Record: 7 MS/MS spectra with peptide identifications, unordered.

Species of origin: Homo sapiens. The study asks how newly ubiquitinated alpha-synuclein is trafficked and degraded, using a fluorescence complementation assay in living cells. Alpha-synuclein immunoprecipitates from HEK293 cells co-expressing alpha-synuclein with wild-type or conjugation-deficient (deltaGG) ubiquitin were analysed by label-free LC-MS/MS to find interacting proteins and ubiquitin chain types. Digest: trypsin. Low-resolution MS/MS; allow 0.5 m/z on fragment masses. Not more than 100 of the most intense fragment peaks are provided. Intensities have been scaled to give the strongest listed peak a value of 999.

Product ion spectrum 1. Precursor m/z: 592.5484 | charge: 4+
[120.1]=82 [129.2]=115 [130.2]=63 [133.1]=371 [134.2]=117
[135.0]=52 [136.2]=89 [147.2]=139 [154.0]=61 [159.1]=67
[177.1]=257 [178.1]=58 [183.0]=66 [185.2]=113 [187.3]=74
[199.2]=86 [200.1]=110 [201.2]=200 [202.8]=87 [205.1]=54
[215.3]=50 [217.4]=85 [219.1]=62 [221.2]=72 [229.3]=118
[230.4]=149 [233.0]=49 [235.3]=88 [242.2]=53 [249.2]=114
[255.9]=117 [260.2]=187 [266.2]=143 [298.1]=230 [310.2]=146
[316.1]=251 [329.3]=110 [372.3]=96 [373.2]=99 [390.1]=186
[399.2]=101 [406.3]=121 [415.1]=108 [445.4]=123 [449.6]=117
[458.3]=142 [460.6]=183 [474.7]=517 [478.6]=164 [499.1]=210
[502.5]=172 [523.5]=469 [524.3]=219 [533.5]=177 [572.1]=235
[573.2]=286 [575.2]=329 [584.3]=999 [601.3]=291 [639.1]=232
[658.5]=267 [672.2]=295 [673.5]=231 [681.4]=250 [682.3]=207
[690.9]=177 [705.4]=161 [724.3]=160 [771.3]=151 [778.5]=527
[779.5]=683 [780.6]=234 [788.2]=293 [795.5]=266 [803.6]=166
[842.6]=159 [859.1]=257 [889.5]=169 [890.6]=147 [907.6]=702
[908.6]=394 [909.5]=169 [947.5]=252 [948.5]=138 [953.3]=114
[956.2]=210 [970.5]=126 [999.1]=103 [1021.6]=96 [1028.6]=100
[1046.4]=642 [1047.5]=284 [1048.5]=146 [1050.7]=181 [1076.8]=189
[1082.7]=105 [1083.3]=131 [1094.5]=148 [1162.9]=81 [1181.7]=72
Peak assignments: 120.1 Imm-F | 147.2 y1+ | 187.3 y3++ | 242.2 y2-H2O+ | 260.2 y2+ | 266.2 b2+ | 373.2 y3+ | 474.7 b7++ | 502.5 y4+ | 523.5 b8++ | 681.4 b11++ | 778.5 y6+ | 795.5 b13++ | 889.5 y7-H2O+ | 907.6 y7+ | 908.6 y7+ M+1 | 947.5 b7+ | 948.5 b7+ M+1 | 1028.6 b8-H2O+ | 1046.4 b8+ | 1047.5 b8+ M+1
ID: KHPNEIC[+125.0477]VPMSVEFEELLK
Probability: 90%
Alternatives: nothing close
Organism: Homo sapiens

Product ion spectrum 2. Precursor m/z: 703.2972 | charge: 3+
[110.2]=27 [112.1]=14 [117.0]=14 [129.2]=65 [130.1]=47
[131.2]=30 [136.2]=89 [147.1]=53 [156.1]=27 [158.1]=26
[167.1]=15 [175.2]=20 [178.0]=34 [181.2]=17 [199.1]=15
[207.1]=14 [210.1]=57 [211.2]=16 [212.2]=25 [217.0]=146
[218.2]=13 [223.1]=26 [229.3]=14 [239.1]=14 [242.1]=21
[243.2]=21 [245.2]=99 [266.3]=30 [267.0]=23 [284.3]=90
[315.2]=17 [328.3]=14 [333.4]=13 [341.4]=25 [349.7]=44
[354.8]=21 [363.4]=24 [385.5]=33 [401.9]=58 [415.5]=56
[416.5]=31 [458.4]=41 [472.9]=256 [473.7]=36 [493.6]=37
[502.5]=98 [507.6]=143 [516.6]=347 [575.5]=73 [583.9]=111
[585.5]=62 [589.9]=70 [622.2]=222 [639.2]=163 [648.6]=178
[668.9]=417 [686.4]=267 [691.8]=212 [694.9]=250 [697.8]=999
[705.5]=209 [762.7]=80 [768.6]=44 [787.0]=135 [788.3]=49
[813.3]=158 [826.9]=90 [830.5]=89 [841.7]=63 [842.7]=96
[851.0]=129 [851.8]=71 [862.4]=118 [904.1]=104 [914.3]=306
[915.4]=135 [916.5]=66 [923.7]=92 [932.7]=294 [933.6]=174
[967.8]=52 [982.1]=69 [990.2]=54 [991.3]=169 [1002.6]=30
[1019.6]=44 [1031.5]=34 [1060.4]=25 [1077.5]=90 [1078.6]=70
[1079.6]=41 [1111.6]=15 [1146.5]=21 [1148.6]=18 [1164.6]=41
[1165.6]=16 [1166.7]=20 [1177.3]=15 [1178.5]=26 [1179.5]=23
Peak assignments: 110.2 Imm-H | 136.2 Imm-Y | 147.1 y1+ | 217.0 a2+ | 245.2 b2+ | 284.3 y2+ | 472.9 b7++ or y11+++ | 516.6 b8++ | 622.2 y14+++ | 639.2 b10-H2O++ | 648.6 b10++ | 813.3 y6+ | 826.9 b12++ | 830.5 b6+ | 851.0 y13++ | 862.4 b13++ | 904.1 b14-H2O++ | 914.3 y7+ | 915.4 y7+ M+1 | 932.7 y14++ | 1031.5 b8+ | 1077.5 y8+ | 1078.6 y8+ M+1 | 1164.6 y9+ | 1165.6 y9+ M+1
ID: DEYERHNSYTC[+125.0477]EATHK
Probability: 90%
Alternatives: nothing close

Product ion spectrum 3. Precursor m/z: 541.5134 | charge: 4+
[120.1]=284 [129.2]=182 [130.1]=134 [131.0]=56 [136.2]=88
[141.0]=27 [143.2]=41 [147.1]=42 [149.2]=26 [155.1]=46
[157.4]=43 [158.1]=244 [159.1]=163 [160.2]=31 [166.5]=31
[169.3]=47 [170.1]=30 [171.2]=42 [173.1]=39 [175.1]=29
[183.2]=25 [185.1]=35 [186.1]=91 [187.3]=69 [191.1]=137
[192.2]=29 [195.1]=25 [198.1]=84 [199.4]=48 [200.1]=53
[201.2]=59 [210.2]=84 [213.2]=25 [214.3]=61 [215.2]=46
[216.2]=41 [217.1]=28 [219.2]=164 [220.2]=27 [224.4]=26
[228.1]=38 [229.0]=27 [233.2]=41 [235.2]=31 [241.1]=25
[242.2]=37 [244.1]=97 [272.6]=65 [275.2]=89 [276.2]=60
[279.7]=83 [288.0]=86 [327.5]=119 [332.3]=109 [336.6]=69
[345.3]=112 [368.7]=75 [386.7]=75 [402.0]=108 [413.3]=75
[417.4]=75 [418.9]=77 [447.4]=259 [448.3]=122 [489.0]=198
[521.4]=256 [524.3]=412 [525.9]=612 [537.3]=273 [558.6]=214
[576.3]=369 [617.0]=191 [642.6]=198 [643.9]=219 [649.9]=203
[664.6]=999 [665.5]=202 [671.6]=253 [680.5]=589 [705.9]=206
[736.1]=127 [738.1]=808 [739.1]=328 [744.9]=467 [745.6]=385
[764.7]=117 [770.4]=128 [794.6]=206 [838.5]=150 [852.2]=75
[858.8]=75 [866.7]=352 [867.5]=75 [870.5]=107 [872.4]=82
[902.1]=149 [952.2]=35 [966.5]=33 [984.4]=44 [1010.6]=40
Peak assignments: 129.2 a1+ or y1-H2O+ | 136.2 Imm-Y | 147.1 y1+ | 186.1 a2+ | 214.3 b2+ | 275.2 y2+ | 332.3 y3+ | 345.3 y6++ | 447.4 y4+ | 537.3 parent-H2O++++ | 576.3 y5+ | 664.6 b11++ | 671.6 b5+ or y6-H2O+ | 738.1 b12++ | 770.4 b6+ | 794.6 b13++
ID: RGQTC[+125.0477]VVHYTGM[+15.9949]LEDGKK
Probability: 90%
Alternatives: nothing close
Organism: Homo sapiens

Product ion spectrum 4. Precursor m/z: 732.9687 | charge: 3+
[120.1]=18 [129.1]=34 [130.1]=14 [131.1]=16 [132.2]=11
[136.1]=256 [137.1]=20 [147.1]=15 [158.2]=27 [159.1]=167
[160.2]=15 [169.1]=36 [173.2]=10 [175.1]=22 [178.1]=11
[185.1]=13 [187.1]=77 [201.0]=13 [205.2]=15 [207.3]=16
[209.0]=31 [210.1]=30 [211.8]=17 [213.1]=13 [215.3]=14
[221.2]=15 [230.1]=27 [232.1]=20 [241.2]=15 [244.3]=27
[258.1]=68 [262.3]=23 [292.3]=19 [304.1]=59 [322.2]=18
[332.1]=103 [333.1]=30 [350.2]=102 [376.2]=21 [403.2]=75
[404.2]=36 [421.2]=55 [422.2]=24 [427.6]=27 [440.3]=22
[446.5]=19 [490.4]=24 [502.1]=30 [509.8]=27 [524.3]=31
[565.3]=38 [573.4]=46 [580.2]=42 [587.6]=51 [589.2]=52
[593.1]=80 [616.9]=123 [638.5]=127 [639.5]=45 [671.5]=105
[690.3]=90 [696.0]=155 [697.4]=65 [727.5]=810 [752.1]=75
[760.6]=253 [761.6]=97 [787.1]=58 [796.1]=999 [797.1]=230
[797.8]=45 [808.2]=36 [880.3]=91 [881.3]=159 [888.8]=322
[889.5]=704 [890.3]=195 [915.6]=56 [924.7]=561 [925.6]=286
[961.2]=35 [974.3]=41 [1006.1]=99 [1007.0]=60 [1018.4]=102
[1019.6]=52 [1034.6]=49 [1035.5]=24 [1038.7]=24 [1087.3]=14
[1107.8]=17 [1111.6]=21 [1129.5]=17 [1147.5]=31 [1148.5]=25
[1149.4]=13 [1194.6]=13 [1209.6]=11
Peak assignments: 136.1 Imm-Y | 158.2 y1-NH3+ | 159.1 Imm-W | 169.1 b2-H2O+ | 175.1 y1+ | 187.1 b2+ | 232.1 y2+ | 332.1 b3-H2O+ | 350.2 b3+ | 403.2 b4-H2O+ | 421.2 b4+ | 524.3 y4+ | 616.9 y14+++ | 638.5 y9++ | 690.3 y16+++ | 696.0 y10++ | 760.6 y11++ | 796.1 y12++ | 880.3 y13-H2O++ or y13-NH3++ | 881.3 y6+ | 888.8 y13++ | 924.7 y14++ | 1006.1 y15++ | 1018.4 y7+ | 1019.6 y7+ M+1 | 1034.6 y16++ | 1147.5 y8+ | 1148.5 y8+ M+1
ID: EGYAWAEDKEHC[+125.0477]EEYGR
Probability: 90%
Alternatives: nothing close
Organism: Homo sapiens

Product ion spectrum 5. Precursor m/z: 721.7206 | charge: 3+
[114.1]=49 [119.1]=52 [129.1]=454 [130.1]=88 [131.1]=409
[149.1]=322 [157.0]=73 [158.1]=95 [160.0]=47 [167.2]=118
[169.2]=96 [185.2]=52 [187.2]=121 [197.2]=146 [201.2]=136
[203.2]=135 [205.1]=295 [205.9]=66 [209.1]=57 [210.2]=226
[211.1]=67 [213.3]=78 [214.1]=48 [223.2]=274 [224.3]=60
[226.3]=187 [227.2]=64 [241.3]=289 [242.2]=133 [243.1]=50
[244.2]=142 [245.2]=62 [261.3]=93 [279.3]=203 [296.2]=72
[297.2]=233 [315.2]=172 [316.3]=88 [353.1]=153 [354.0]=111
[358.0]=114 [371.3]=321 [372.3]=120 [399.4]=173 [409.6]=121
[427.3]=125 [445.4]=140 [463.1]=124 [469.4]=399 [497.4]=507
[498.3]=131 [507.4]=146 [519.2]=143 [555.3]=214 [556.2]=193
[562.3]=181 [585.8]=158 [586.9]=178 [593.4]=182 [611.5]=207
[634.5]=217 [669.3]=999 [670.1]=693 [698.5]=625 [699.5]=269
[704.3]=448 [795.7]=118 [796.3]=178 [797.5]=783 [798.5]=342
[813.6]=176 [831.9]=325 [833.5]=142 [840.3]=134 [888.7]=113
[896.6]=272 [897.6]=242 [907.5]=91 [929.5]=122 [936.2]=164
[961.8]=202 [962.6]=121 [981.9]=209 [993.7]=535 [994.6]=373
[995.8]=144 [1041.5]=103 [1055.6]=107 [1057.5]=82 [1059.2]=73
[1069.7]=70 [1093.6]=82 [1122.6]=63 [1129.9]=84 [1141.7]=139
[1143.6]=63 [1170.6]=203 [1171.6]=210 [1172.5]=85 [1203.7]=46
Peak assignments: 129.1 y1-H2O+ | 244.2 y2+ | 371.3 b3+ | 372.3 y3+ | 399.4 y7++ | 469.4 y4+ | 497.4 y9++ | 585.8 b9++ | 634.5 b10++ | 698.5 y6+ | 699.5 y6+ M+1 | 797.5 y7+ | 798.5 y7+ M+1 | 813.6 b7+ | 896.6 y8+ | 961.8 y16++ | 993.7 y9+ | 994.6 y9+ M+1 | 1041.5 b8+ | 1122.6 y10+ | 1170.6 b9+
ID: IKELNNTC[+125.0477]EPVVTQPKPK
Probability: 90%
Alternatives: nothing close
Organism: Homo sapiens

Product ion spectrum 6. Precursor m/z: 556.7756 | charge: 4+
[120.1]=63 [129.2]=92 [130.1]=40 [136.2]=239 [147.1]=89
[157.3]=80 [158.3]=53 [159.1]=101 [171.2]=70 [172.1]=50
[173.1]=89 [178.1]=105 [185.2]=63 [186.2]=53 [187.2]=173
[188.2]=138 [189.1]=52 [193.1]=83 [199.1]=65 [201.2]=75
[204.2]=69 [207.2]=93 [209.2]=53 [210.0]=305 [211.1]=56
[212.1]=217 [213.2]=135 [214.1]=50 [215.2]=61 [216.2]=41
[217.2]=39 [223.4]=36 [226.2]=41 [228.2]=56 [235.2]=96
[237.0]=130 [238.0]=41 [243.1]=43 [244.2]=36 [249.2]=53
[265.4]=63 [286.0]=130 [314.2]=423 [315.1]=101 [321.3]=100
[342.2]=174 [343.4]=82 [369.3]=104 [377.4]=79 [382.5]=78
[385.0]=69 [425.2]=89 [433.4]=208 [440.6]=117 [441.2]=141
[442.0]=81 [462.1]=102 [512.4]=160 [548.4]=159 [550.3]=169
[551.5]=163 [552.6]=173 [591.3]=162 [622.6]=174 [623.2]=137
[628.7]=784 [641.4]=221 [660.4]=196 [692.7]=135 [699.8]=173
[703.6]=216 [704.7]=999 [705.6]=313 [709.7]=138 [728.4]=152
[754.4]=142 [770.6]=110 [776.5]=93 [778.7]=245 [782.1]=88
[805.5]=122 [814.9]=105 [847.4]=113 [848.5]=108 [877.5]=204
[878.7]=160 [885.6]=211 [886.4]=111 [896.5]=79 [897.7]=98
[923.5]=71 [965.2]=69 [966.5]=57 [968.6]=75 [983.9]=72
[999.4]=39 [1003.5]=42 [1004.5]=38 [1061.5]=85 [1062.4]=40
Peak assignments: 129.2 y1-H2O+ | 136.2 Imm-Y | 147.1 y1+ | 187.2 y2-NH3+ | 204.2 y2+ | 286.0 y5++ | 314.2 a2+ | 342.2 b2+ | 433.4 y4+ | 552.6 parent-H2O++++ | 628.7 y17+++ | 641.4 y6+ | 704.7 y18+++ | 754.4 y7+ | 778.7 y14++ | 885.6 y16++ | 896.5 b15++ | 1061.5 y10+ | 1062.4 y10+ M+1
ID: LC[+125.0477]LTLHNNEGSYLAHTQGK
Probability: 90%
Alternatives: nothing close
Organism: Homo sapiens

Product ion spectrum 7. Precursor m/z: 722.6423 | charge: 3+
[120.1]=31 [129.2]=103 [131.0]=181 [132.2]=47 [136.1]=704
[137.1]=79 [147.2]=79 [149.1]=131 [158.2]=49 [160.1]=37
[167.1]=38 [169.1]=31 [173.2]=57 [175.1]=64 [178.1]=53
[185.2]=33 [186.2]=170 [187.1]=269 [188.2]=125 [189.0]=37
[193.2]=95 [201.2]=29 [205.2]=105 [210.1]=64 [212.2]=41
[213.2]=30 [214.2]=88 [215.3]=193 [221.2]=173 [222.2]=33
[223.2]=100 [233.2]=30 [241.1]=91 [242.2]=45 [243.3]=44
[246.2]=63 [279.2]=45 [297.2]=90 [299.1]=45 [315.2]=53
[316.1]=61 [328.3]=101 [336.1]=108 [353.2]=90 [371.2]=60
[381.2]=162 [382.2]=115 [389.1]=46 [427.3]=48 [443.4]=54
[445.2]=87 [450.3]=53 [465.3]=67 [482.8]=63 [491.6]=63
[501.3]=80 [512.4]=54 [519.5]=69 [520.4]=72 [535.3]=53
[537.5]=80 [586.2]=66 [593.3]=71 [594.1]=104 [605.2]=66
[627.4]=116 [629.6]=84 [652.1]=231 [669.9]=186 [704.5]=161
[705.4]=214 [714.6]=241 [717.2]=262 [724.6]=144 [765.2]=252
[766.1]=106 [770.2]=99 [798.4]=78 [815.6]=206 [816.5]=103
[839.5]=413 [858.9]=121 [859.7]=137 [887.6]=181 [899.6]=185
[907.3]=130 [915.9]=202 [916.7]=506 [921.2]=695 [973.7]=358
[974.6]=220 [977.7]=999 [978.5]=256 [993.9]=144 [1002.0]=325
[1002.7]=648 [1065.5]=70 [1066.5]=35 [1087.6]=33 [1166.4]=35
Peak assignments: 120.1 Imm-F | 136.1 Imm-Y | 158.2 y1-NH3+ | 175.1 y1+ | 193.2 a2+ | 221.2 b2+ | 336.1 b3+ | 443.4 y3+ | 450.3 b5+ | 627.4 y10++ | 765.2 y12++ | 770.2 y5+ | 815.6 y13++ | 858.9 y14++ | 887.6 y15++ | 907.3 y6+ | 915.9 y16++ | 973.7 y17++ | 1002.0 y18++ | 1065.5 y8+ | 1066.5 y8+ M+1 | 1166.4 y9+
ID: YGDGGSTFQSTTGHC[+125.0477]VHMR
Probability: 90%
Alternatives: nothing close
Organism: Homo sapiens